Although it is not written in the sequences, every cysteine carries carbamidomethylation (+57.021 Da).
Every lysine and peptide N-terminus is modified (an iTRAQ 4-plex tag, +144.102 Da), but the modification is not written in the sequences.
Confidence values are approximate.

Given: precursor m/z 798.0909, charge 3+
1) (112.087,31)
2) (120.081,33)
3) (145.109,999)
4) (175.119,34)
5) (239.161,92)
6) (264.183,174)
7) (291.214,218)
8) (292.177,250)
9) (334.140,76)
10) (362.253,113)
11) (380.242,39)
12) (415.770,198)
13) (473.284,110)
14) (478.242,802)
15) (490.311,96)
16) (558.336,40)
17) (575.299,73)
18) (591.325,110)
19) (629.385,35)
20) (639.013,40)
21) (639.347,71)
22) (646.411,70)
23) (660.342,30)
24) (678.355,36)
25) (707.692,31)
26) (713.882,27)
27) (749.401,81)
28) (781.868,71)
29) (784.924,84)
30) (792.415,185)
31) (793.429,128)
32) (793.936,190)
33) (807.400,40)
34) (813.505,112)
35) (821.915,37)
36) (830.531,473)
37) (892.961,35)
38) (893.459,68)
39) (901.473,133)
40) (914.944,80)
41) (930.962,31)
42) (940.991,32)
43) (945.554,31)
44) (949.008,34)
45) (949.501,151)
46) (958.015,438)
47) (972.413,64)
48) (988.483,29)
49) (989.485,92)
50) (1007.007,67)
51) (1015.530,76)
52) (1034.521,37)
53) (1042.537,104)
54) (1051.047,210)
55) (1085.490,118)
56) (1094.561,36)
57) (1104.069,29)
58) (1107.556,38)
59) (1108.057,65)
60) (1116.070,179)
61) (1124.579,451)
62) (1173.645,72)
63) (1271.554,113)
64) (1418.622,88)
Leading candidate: FADLSEAANRNNDALRQAK (confidence 0.99)
PTMs: only the fixed ones; Monoisotopic mass: 2391.2499 Da; Source protein: Vimentin (Vim, P20152); Position in protein: 295-313; Precursor neutral mass: 2391.251 Da; Stretches of unproven order: A7-R10, A14-L15
Peak identities: 291.214: y1 | 362.253: y2 | 490.311: y3 | 646.411: y4 | 830.531: y6 | 415.770: y6²⁺ | 945.554: y7 | 473.284: y7²⁺ | 1173.645: y9 | 793.429: y13²⁺ | 901.473: y15²⁺ | 958.015: y16²⁺ | 639.013: y16³⁺ | 1015.530: y17²⁺ | 1051.047: y18²⁺ | 292.177: b1 | 478.242: b3 | 591.325: b4 | 678.355: b5 | 807.400: b6 | 781.868: b13²⁺ | 629.385: y4-NH3 | 813.505: y6-NH3 | 713.882: y11-NH3²⁺ | 749.401: y12-NH3²⁺ | 784.924: y13-NH3²⁺ | 892.961: y15-NH3²⁺ | 949.008: y16-H2O²⁺ | 949.501: y16-NH3²⁺ | 660.342: b5-H2O | 1007.007: b17-H2O²⁺ | 264.183: a1 | 792.415: p-NH3³⁺ | 112.087: imm(R-NH3) | 120.081: imm(F) | 145.109: tag ion | 639.347: y16³⁺ M+1 | 793.936: y13²⁺ M+1 | 893.459: y15-NH3²⁺ M+1

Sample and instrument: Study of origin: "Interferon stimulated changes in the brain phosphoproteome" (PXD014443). This one is from Mus musculus. Sample conditions: material: primary astrocytes; extract: singly phosphorylated peptides; fraction: 2. Digestion enzyme: trypsin. These spectra were measured on Q Exactive.